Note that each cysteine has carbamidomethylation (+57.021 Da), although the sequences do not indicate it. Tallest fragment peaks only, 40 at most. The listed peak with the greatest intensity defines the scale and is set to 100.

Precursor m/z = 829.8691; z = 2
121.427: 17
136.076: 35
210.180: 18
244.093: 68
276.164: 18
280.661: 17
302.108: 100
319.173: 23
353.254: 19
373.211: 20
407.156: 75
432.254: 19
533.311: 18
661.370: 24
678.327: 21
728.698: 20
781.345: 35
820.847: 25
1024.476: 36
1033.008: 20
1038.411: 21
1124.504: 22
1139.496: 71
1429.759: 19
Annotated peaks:
y3+: 319.173
y4+: 432.254
y5+: 533.311
y7+: 661.370
y10+: 1024.476
y11+: 1139.496
b2+: 244.093
b3+: 407.156
internal ATLS: 373.211
Imm-Y: 136.076
Peptide candidates:
#1 QDYIDSM[Oxidation]EGATLSGR [firm, 99%]
Modified residues: oxidation on M7
Molecular formula: C67H107N19O28S
Error: -1.0 ppm
Neutral mass: 1657.724 Da

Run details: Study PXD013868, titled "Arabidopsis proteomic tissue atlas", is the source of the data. The sample is from Arabidopsis thaliana. Recorded for this sample: strain: Columbia-0; genotype: wild type. Digestion of the proteins employed trypsin. Precursors were fragmented using HCD; instrument: Q Exactive HF.